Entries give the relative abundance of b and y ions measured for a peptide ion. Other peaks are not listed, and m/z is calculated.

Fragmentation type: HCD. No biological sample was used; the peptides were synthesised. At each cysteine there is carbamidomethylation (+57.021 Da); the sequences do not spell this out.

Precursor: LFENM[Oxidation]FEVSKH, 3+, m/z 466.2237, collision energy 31
156.077   1.000 y1+
235.640   0.010 y4++
261.160   0.160 b2+
284.172   0.070 y2+
300.161   0.020 y5++
371.204   0.270 y3+
373.695   0.020 y6++
390.202   0.020 b3+
447.213   0.080 y7++
470.272   0.260 y4+
504.245   0.280 b4+
568.756   0.270 y9++
599.315   0.210 y5+
642.290   0.340 y10++
651.281   0.060 b5+
746.383   0.200 y6+
893.419   0.050 y7+
1007.461   0.060 y8+

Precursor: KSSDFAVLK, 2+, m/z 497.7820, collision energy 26
147.113   0.240 y1+
216.134   0.050 b2+
260.197   0.190 y2+
359.265   0.040 y3+
368.187   0.010 b7++
418.193   0.070 b4+
430.302   0.030 y4+
577.371   0.130 y5+
636.299   0.080 b6+
692.398   0.040 y6+
735.367   0.270 b7+
779.430   0.300 y7+
848.451   0.260 b8+
866.462   1.000 y8+

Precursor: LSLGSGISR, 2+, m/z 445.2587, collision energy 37
175.119   0.310 y1+
201.123   0.380 b2+
262.151   0.510 y2+
375.235   0.020 y3+
432.257   0.130 y4+
515.282   0.010 b6+
519.289   0.230 y5+
576.310   1.000 y6+
689.394   0.620 y7+
776.426   0.510 y8+

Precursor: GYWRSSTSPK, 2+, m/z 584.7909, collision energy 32
147.113   0.240 y1+
221.092   0.030 b2+
244.166   1.000 y2+
331.198   0.130 y3+
432.245   0.020 y4+
474.749   0.070 y8++
511.738   0.020 b9++
556.280   0.020 y9++
563.273   0.090 b4+
606.309   0.050 y6+
650.305   0.020 b5+
737.337   0.040 b6+
762.410   0.030 y7+
838.384   0.130 b7+
925.416   0.820 b8+
948.490   0.080 y8+
1022.469   0.030 b9+

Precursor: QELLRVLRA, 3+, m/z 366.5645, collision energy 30
246.156   0.040 y2+
258.108   0.010 b2+
307.708   0.400 y5++
359.240   0.140 y3+
364.250   0.970 y6++
420.793   1.000 y7++
458.309   0.200 y4+
485.314   0.330 y8++

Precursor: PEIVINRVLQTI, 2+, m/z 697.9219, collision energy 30
132.102   0.080 y1+
227.103   1.000 b2+
233.150   0.230 y2+
340.187   0.600 b3+
361.208   0.090 y3+
411.745   0.070 b7++
439.255   0.290 b4+
461.279   0.100 b8++
474.292   0.010 y4+
517.821   0.090 b9++
552.339   0.060 b5+
581.851   0.250 b10++
632.375   0.100 b11++
729.462   0.050 y6+
822.483   0.070 b7+
843.505   0.300 y7+
921.552   0.170 b8+
956.589   0.500 y8+
1034.636   0.290 b9+
1055.657   0.490 y9+
1162.694   0.190 b10+
1168.741   0.400 y10+
1263.742   0.020 b11+
1297.784   0.120 y11+

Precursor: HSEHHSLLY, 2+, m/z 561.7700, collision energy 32
182.081   0.100 y1+
225.098   0.150 b2+
295.165   0.140 y2+
314.633   0.250 b5++
354.141   0.060 b3+
358.149   1.000 b6++
414.691   0.550 b7++
471.233   0.240 b8++
491.200   0.260 b4+
628.259   0.090 b5+
632.340   0.060 y5+
715.291   0.090 b6+
769.399   0.020 y6+
828.375   0.100 b7+
898.442   0.010 y7+
941.459   0.020 b8+
985.474   0.060 y8+

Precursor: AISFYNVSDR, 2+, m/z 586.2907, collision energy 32
175.119   0.200 y1+
185.128   0.310 b2+
272.160   0.110 b3+
290.146   0.020 y2+
377.178   0.180 y3+
476.246   0.090 y4+
590.289   0.300 y5+
753.353   0.530 y6+
900.421   0.230 y7+
987.453   1.000 y8+